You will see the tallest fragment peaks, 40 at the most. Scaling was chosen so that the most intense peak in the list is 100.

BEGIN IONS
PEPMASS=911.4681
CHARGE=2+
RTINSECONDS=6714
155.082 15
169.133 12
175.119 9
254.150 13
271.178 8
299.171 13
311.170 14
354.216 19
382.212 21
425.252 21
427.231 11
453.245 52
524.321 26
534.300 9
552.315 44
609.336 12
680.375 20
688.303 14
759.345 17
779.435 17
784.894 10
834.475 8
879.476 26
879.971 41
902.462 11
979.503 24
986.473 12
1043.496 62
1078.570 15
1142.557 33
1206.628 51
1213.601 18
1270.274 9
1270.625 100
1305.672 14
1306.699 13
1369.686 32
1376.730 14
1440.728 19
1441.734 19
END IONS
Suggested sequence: GPVGAAVGAVGGGIAGHEM(ox)AK
Probability correct: 98%
Lower-ranked matches: none close
Modified residues: oxidation on M19
Molecular formula: C77H128N24O25S
Monoisotopic mass: 1820.9203 Da
Explained intensity: 83%
Bond coverage: 12 of 20
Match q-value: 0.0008
Protein's organism: Ramazzottius varieornatus
Observed mass: 1820.922 Da
Order not shown by the fragments: G1-P2, G12-I14, G16-K21
Peaks accounted for: [(688.303, "y6+"), (759.345, "y7+"), (986.473, "y10+"), (1043.496, "y11+"), (1142.557, "y12+"), (1213.601, "y13+"), (1270.625, "y14+"), (1369.686, "y15+"), (1440.728, "y16+"), (784.894, "y18++"), (155.082, "b2+"), (254.150, "b3+"), (311.170, "b4+"), (382.212, "b5+"), (453.245, "b6+"), (552.315, "b7+"), (609.336, "b8+"), (680.375, "b9+"), (779.435, "b10+"), (979.503, "y11-CH4SO+"), (1078.570, "y12-CH4SO+"), (1206.628, "y14-CH4SO+"), (1376.730, "y16-CH4SO+"), (534.300, "b7-H2O+"), (354.216, "a5+"), (425.252, "a6+"), (524.321, "a7+"), (902.462, "prec-H2O++"), (299.171, "int. VGAA"), (1441.734, "y16+ M+1")]

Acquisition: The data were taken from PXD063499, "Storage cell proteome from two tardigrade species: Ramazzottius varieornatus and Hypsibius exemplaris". Organisms in this study: Ramazzottius varieornatus and Hypsibius exemplaris. Protease: trypsin. These are HCD spectra acquired on Orbitrap Exploris 480.